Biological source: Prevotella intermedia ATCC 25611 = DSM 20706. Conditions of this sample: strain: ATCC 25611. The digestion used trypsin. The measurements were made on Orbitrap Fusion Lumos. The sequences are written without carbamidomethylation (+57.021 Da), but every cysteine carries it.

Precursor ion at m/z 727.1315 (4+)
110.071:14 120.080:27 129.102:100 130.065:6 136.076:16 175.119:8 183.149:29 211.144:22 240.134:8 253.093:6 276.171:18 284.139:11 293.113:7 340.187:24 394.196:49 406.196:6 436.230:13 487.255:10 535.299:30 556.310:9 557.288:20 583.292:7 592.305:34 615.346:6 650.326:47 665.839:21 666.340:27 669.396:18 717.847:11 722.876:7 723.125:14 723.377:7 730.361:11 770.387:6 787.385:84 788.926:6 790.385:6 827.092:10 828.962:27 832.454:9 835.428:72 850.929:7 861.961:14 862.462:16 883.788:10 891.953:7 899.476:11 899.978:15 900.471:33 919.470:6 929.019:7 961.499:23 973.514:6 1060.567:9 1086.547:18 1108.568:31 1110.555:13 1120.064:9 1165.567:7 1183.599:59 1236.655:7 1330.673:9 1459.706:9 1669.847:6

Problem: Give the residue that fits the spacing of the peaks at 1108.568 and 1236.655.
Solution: Measured gap 128.087 versus residue mass 128.095: a match to lysine (K).

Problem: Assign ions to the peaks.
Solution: 110.07: Imm-H, 120.08: b2-18^2, 136.08: Imm-Y, 175.12: y1, 183.15: internal PI-28, 211.14: internal PI, 240.13: b2-17, 253.09: internal HD, 276.17: internal FK, 284.14: internal PW, 293.11: internal YE, 340.19: internal PIE, 394.20: y6^2, 406.20: internal EIY, 436.23: y3, 487.26: internal PIEF, 535.30: y4, 556.31: b5, 557.29: y13^3, 592.31: y9^2, 650.33: y5, 665.84: y10^2, 666.34: y10^2 isotope, 669.40: b6, 722.88: p-17^4, 723.13: p-17^4 isotope, 723.38: p-17^4 2nd isotope, 730.36: y11^2, 770.39: internal PIEFPW, 787.39: y6, 827.09: y19^3, 832.45: b7, 835.43: y13^2, 861.96: b14^2, 862.46: b14^2 isotope, 883.79: y21^3, 899.48: y14^2, 899.98: y14^2 isotope, 900.47: y7, 961.50: b8, 1086.55: y8, 1108.57: b9, 1110.56: y17-17^2, 1183.60: y9, 1236.66: b10, 1330.67: y10, 1459.71: y11, 1669.85: y13

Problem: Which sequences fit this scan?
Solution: {"KQGIEIYEFKPIEFPWIHDVFNR": "99%"}

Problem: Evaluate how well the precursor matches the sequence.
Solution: A theoretical m/z of 727.1313 puts the error at +0.2 ppm.